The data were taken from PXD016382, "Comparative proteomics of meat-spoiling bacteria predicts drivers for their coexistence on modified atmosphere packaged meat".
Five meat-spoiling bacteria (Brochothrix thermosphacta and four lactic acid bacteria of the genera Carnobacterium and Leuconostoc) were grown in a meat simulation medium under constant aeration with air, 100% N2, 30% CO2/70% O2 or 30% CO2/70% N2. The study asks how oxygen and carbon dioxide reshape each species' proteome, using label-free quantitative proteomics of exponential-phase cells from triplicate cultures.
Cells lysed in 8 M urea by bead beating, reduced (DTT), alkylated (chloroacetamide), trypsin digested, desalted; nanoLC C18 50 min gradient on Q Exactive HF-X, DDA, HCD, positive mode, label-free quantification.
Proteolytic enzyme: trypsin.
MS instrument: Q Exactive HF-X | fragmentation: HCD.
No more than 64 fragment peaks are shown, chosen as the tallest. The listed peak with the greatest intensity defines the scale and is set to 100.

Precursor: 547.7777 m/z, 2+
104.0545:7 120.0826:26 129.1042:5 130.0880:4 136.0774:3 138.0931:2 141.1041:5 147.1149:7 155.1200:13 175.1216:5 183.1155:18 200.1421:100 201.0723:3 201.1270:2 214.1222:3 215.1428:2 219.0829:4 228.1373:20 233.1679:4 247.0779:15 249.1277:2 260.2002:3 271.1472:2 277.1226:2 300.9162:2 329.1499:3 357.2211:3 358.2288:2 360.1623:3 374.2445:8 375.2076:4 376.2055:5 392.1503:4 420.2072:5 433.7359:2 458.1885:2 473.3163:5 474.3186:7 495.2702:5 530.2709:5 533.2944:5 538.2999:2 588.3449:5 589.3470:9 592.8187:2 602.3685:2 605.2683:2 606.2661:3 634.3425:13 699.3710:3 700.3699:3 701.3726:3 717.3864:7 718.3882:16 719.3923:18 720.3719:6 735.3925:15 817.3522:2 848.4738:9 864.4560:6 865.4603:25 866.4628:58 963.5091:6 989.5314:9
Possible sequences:
* MDLTTIMNR | 0.99
Modifications: none
Molecular formula: C44H79N13O15S2
Theoretical neutral mass: 1093.5260 Da
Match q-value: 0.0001
Source protein: DNA alkylation repair protein (RAK27_04515, A0AAW9K033)
Taxon: Carnobacterium maltaromaticum
Observed mass: 1093.541 Da
Residues the ladder does not order: M7-N8
Peaks accounted for: y1 +R = 175.1216, y3 +MN = 420.2072, y4 +I = 533.2944, y5 +T = 634.3425, y6 +T = 735.3925, y7 +L = 848.4738, y8 +D = 963.5091, b2 +MD = 247.0779, b3 +L = 360.1623, y6-H2O = 717.3864, a2 = 219.0829, immonium M = 104.0545
Further peaks fit a co-eluting peptide: NLFEDVNIK (2+, m/z 546.30): y1 = 147.1149, b2 = 228.1373, y2 = 260.2002, y3 = 374.2445, b3 = 375.2076, y4 = 473.3163, y5 = 588.3449, y7 = 864.4560